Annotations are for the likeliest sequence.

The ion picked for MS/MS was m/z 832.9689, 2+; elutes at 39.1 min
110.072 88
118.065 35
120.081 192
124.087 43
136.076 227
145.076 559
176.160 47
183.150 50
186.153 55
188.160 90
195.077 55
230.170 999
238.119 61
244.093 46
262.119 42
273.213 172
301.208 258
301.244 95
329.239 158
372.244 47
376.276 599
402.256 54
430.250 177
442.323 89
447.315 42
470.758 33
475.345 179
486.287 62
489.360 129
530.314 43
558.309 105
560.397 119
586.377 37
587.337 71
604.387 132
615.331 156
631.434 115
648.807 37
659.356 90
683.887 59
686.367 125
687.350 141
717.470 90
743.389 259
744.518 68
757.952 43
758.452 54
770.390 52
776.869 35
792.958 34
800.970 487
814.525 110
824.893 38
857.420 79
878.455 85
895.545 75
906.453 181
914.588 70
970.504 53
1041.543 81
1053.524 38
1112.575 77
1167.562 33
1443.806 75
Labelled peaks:
376.28,y1 +K(+229.16)
489.36,y2 +L
560.40,y3 +A
631.43,y4 +A
744.52,y5 +L
301.21,b1 +(+229.16)-A
430.25,b2 +E
558.31,b3 +Q
687.35,b4 +E
814.53,y6-NH3
914.59,y7-CH4SO
770.39,b5-CH4SO
857.42,b6-CH4SO
970.50,b7-CH4SO
1041.54,b8-CH4SO
1112.58,b9-CH4SO
273.21,a1
402.26,a2
530.31,a3
659.36,a4
800.97,parent-CH4SO^2+
230.17,cleaved tag
Hits:
1. (+229.16)-AEQEM(+15.99)SLAALK(+229.16) | firm
Elemental formula: C66[13C]8H127N15[15N]2O23S
Theoretical neutral mass: 1663.9221 Da
Mass error: +0.7 ppm
Backbone bonds with an ion: 9 of 10
From protein: mRNA-decapping enzyme 1A (Dcp1a, Q91YD3)
Organism: Mus musculus
Neutral mass: 1663.923 Da

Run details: Sampled organism(s): Mus musculus. The digesting enzyme was trypsin. Which instrument and fragmentation? Q Exactive and HCD.